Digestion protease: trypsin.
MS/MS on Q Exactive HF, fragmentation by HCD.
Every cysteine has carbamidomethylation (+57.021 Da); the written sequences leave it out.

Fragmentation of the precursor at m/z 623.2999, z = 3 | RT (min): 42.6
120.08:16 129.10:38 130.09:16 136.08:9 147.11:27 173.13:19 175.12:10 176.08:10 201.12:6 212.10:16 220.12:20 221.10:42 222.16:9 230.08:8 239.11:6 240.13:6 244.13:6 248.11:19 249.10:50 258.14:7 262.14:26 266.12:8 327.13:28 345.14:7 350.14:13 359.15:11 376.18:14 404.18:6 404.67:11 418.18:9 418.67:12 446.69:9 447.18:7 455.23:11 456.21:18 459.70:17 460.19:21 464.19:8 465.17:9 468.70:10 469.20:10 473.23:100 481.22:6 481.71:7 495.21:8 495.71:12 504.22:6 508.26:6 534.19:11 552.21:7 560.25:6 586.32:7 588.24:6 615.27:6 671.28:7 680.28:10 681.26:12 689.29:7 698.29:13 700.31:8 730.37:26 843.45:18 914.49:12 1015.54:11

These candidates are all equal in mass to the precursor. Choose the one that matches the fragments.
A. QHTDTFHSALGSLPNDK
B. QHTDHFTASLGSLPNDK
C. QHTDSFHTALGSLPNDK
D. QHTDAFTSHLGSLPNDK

Answer: C (QHTDSFHTALGSLPNDK). Match counts for b and y ions: 9 for A, 8 for B, 11 for C and 9 for D.

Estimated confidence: 99%
Labelled peaks:
y1 147.11
y2 262.14
y3 376.18
y4 473.23
y5 586.32
y7 730.37
y8 843.45
y9 914.49
y10 1015.54
y10^2 508.26
b2 266.12
y1-H2O 129.10
y1-NH3 130.09
y2-H2O 244.13
y3-NH3 359.15
y4-H2O 455.23
y4-NH3 456.21
b2-H2O 248.11
b2-NH3 249.10
b3-NH3 350.14
b4-H2O 464.19
b4-NH3 465.17
b5-NH3 552.21
b6-H2O 698.29
b7-H2O^2 418.18
b7-NH3^2 418.67
b8-H2O^2 468.70
b8-NH3^2 469.20
b9-H2O^2 504.22
SL-CO internal 173.13
SL internal 201.12
PN internal 212.10
HT-H2O internal 221.10
ND internal 230.08
HT internal 239.11
LGS-H2O internal 240.13
LGS internal 258.14
PND internal 327.13
immonium F 120.08